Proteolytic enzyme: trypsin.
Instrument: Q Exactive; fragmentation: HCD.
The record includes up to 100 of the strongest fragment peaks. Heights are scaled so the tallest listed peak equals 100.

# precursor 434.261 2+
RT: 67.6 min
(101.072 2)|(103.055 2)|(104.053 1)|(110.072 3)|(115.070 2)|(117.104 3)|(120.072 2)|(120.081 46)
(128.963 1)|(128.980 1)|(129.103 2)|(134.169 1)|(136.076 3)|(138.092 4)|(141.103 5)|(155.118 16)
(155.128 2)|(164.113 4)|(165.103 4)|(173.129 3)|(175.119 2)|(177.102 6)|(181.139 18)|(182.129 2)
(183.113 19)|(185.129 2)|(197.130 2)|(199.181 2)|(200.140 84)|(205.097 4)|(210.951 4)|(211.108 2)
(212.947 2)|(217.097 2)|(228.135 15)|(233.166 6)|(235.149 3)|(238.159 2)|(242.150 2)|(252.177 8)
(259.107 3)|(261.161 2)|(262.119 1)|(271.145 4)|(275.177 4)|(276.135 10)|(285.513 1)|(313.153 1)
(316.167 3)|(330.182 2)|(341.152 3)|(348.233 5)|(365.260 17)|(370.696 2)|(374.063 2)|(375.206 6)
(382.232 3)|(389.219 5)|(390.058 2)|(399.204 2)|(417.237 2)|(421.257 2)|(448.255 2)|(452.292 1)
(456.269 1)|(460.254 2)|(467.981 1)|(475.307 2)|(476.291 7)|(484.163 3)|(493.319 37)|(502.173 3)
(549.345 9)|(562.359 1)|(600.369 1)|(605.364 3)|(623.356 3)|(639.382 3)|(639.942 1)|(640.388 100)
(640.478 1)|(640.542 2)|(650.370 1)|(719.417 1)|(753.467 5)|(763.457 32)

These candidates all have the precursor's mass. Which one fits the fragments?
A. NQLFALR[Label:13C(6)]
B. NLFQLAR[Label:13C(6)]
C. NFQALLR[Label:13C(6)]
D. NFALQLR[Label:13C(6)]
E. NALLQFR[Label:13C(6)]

Best fit: B
Matches among the b and y ions: 3 for A, 8 for B, 3 for C, 3 for D and 3 for E.

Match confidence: high
Interpreted peaks:
mz,ion
101.072,immonium Q
120.081,immonium F
164.113,y1-NH3
181.139,y1
185.129,int. LA
200.140,a2
211.108,b2-NH3
228.135,b2
233.166,int. LF-CO
235.149,y2-NH3
242.150,int. QL
252.177,y2
261.161,int. LF
276.135,int. FQ
348.233,y3-NH3
365.260,y3
375.206,b3
389.219,int. LFQ
460.254,int. FQLA
475.307,y4-H2O
476.291,y4-NH3
493.319,y4
623.356,y5-NH3
640.388,y5
753.467,y6